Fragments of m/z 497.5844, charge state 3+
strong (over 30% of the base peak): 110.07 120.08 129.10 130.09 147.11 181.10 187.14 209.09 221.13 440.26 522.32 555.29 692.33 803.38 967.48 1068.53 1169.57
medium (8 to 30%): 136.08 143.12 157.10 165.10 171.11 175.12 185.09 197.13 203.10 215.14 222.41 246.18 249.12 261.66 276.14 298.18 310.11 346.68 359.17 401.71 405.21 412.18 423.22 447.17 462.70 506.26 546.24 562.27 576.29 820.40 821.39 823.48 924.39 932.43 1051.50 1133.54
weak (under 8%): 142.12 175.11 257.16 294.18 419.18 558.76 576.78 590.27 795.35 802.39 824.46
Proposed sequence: [Gln->pyro-Glu]-QPLTTFQHDGHVK
Confidence in the match: 99%
Calculated monoisotopic mass: 1489.7314 Da | Cleavages seen: 10 of 12 | Protein: Glutamate dehydrogenase (SMACR_07546, A0A8S9A0U9) | Taxon: Sordaria macrospora | Residues whose order the peaks leave open: Q1-P2, G10-H11
Fragment ions: 110.07 imm H | 120.08 imm F | 129.10 y1-H2O | 130.09 y1-NH3 | 147.11 y1 | 181.10 a2 | 185.09 int(TT-H2O) | 187.14 int(LT-CO) | 197.13 int(LT-H2O) | 203.10 int(TT) | 209.09 b2 | 215.14 int(LT) | 221.13 int(TF-CO) | 246.18 y2 | 249.12 int(TF) | 276.14 int(FQ) | 294.18 a3 | 310.11 int(HDG) | 346.68 y6²⁺ | 401.71 y7-H2O²⁺ | 405.21 b4-H2O | 423.22 b4 | 440.26 y4 | 447.17 int(HDGH) | 506.26 b5-H2O | 546.24 b10-NH3²⁺ | 555.29 y5 | 576.29 y10-H2O²⁺ | 576.78 y10-NH3²⁺ | 802.39 y7-H2O | 803.38 y7-NH3 | 820.40 y7 | 967.48 y8 | 1068.53 y9 | 1169.57 y10

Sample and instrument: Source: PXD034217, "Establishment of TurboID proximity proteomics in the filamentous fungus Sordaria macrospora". Organism: Sordaria macrospora. The sample: material: mycelium; medium: Sordaria Westergaard's medium with 50 nM biotin and 40 mg/L arginine; time: 4 days growth; treatment: biotin boost 10 µM, 30 min; extract: biotin affinity purification (Strep-Tactin). The protease used was trypsin. Acquisition instrument: Q Exactive HF. Fragments with a clear isotope pattern were recalculated as singly charged ions.